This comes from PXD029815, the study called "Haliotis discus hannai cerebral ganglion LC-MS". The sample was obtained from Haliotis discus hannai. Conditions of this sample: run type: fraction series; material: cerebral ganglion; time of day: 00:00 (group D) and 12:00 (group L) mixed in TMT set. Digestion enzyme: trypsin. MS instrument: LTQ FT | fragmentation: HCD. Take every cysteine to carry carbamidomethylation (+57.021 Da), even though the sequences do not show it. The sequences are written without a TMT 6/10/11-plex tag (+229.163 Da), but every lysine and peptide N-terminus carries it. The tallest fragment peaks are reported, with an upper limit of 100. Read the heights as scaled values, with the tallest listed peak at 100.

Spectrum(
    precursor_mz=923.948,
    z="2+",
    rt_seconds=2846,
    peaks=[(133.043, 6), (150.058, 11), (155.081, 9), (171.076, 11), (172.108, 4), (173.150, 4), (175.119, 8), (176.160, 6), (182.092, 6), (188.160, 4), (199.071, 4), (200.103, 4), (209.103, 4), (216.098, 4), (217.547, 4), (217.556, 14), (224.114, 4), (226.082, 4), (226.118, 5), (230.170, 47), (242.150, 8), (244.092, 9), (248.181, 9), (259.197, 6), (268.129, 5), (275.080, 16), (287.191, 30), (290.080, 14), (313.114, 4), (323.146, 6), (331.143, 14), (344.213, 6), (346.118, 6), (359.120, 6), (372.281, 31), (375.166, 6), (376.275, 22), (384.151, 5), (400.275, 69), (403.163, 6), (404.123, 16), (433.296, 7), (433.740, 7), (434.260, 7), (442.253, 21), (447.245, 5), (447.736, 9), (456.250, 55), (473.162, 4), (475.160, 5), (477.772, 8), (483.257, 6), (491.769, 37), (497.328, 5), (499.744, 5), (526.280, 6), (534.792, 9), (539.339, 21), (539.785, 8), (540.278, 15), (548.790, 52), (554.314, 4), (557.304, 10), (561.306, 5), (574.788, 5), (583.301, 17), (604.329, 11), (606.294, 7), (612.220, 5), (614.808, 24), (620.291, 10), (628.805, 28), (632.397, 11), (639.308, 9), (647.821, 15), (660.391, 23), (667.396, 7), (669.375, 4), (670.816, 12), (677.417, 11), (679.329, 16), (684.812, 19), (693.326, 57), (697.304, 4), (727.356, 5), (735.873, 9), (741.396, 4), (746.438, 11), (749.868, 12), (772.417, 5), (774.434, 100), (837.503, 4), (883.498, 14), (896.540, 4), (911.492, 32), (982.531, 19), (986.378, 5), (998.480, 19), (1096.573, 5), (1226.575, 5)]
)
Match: GLPYNHANCEIQAM
ID confidence: 99%
Runners-up: -
Modifications: only the fixed ones | Chemical formula: C76[13C]4H124N21[15N]O24S2 | Calculated mass: 1845.8705 Da | Backbone bonds with an ion: 12 of 13 | Peptide ends: one end was not made by the enzyme
Fragment matches:
774.434,b5
400.275,b2
693.326,b10^2+
548.790,b8^2+
230.170,tag ion
491.769,b7^2+
911.492,b6
372.281,a2
287.191,b1
628.805,b9^2+
660.391,b4
982.531,b7
684.812,b10-NH3^2+
275.080,int(NC)
404.123,int(NCE)
540.278,b8-NH3^2+
331.143,y3-H2O
290.080,int(CE)
883.498,a6
749.868,b11^2+
150.058,y1
632.397,a4
746.438,a5
620.291,b9-NH3^2+
539.785,b8-H2O^2+
242.150,int(IQ)
346.118,int(ANC)
375.166,int(PYN)
323.146,int(NHA)
403.163,int(CEI)
483.257,b7-NH3^2+
133.043,immonium C(cam)
259.197,a1
1096.573,b8
475.160,int(ANCE)
497.328,b3
200.103,int(QA)
697.304,int(PYNHAN)
172.108,int(QA-CO)
209.103,int(HA)